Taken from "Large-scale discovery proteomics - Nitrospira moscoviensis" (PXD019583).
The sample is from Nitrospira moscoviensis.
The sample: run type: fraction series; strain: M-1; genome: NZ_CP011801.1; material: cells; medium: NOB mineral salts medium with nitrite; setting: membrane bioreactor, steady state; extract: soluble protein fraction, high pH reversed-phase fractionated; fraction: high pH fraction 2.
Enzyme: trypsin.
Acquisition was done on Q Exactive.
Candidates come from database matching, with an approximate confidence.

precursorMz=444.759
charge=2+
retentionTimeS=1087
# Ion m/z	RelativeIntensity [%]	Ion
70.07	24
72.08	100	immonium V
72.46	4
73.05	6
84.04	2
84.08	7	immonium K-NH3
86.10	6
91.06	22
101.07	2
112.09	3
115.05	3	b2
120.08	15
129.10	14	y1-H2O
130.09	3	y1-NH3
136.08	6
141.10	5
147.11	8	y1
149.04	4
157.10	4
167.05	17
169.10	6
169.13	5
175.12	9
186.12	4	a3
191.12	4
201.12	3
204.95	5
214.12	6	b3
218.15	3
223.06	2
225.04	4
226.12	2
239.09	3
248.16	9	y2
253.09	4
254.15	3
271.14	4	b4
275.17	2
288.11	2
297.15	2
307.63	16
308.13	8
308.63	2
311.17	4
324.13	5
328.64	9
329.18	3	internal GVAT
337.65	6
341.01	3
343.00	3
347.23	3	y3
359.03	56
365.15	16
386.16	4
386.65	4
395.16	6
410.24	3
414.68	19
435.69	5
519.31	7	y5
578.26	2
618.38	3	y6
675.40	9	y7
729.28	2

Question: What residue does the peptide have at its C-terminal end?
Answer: K, lysine.

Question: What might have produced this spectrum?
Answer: GGVGVATVTK (0.99)

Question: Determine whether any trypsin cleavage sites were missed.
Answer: No.

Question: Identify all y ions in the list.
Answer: y1, y2, y3, y5, y6 and y7.

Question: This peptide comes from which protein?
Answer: Cobalt-precorrin-5B C(1)-methyltransferase (cbiD, A0A0K2GAP4), residues 91 to 100.

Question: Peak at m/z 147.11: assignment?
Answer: m/z 147.11 is identified as y1, representing the last residue (K), charge 1+.